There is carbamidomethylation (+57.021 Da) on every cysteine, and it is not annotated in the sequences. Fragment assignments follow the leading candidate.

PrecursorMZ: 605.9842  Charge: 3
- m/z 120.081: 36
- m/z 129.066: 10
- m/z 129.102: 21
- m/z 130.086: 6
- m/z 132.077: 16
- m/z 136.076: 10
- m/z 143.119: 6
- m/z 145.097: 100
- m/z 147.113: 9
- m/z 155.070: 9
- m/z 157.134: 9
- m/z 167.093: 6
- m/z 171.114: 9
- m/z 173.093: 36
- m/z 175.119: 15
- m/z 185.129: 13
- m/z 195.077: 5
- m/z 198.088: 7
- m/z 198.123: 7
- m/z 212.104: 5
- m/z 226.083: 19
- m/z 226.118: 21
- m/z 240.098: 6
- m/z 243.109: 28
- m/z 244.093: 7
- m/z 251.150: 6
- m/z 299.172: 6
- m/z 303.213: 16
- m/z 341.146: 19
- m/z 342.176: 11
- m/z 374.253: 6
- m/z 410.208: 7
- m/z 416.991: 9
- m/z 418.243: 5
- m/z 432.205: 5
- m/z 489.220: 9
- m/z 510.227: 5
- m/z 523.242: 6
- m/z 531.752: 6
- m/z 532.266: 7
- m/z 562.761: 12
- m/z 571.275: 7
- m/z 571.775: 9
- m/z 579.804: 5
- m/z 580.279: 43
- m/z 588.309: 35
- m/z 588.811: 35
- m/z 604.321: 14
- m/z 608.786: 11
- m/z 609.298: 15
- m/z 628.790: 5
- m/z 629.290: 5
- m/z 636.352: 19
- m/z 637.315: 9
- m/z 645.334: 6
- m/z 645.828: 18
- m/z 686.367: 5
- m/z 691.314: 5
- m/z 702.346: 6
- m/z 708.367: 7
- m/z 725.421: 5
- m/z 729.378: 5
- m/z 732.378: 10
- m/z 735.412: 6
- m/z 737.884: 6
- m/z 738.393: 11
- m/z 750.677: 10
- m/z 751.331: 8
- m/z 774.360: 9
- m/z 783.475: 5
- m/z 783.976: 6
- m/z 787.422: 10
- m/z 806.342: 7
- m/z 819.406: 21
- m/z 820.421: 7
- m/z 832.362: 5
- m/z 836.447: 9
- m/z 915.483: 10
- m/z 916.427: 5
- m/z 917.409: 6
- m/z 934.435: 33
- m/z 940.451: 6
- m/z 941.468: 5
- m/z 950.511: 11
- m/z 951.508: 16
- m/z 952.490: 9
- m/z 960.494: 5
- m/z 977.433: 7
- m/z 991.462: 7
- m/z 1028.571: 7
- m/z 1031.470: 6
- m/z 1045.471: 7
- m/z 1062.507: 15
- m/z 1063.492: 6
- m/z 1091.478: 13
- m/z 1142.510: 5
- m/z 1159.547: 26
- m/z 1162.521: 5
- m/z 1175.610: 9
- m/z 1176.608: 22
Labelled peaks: y1+ 175.119; y2+ 303.213; y3+ 374.253; y5+ 636.352; y6+ 735.412; y7+ 836.447; y8+ 950.511; y10+ 1176.608; y10++ 588.811; y11++ 645.828; y13++ 737.884; y14++ 787.422; b2+ 243.109; b3+ 342.176; y9-NH3+ 1062.507; y10-H2O++ 579.804; y10-NH3++ 580.279; y11-NH3++ 637.315; y13-NH3++ 729.378; b2-NH3+ 226.083; int(QVA) 299.172; int(NPQ[Deamidated]) 341.146; F immonium 120.081
Likeliest peptide: NQVALNPQ[Deamidated]NTVFDAKR [moderate] / NQVALN[Deamidated]PQNTVFDAKR [very low] / NQVALNPQN[Deamidated]TVFDAKR [very low]
Source protein: Heat shock 70 kDa protein 1A (HSPA1A, P0DMV8)

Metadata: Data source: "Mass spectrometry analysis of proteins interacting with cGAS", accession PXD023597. Sample organism: Homo sapiens. Sample conditions: strain: HEK293A; material: cell lysate immunoprecipitate; extract: S-protein agarose pull-down, SDS-PAGE gel slices, trypsin digest. Protein digestion was performed with trypsin. The fragmentation method was HCD, and the measurements were made on LTQ Orbitrap Elite.